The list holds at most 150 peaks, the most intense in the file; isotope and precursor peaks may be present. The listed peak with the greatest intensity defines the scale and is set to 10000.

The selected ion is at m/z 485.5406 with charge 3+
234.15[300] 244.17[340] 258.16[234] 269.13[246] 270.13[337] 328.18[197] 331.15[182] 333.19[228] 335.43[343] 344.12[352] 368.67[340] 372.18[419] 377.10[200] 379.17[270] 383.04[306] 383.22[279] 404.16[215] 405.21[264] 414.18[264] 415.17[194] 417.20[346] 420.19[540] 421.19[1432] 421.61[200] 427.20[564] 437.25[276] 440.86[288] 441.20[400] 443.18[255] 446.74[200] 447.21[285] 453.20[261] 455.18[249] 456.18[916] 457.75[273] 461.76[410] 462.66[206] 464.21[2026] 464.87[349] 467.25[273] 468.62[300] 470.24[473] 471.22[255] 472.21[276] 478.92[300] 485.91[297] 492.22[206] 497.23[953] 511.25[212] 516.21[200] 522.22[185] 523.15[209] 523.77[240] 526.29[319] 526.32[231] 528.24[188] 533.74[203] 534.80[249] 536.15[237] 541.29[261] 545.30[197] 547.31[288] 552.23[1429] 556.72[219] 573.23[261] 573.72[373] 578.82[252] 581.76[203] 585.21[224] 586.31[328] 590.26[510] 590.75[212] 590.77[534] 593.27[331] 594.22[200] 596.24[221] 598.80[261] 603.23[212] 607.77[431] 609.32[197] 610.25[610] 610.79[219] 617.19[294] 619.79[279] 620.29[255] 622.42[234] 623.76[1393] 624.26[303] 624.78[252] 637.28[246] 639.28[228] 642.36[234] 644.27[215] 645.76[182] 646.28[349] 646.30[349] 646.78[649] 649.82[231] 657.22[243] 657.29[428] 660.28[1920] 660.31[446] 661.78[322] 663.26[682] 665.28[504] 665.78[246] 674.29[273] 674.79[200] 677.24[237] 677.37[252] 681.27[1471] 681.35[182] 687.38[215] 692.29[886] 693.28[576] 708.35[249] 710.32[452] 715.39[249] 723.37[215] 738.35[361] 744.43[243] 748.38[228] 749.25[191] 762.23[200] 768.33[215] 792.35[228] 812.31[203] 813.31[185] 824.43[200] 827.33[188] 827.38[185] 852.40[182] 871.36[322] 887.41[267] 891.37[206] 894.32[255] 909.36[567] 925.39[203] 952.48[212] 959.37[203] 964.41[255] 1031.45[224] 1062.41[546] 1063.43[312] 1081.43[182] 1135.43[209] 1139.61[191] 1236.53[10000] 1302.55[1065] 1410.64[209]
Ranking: {"AM[+15.9949]GNRPMEMMDR": "near certain, 99%"}
Modified residues: oxidation on M2; Chemical formula: C55H95N19O19S4; Monoisotopic mass: 1453.5934 Da; Explained intensity: 34%; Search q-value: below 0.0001
Ion assignments: y3 at 421.19 | y4 at 552.23 | y5 at 681.27 | y6 at 812.31 | y7 at 909.36 | y7^2 at 455.18 | y9^2 at 590.26 | y10 at 1236.53 | y11^2 at 692.29 | y3-17 at 404.16 | y5-18 at 663.26 | y9-17^2 at 581.76 | y10-17^2 at 610.25 | b5-18 at 528.24 | prec-64^3 at 464.21 | int(GNR) at 328.18 | y9^2+i at 590.77 | y6+i at 813.31

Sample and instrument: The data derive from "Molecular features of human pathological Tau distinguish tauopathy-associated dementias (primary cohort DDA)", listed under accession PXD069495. Species of origin: Homo sapiens. Conditions of this sample: material: cerebral cortex; clinical group: chronic traumatic encephalopathy; extract: sarkosyl-insoluble fraction. The digestion used trypsin. Acquisition was done on timsTOF Pro.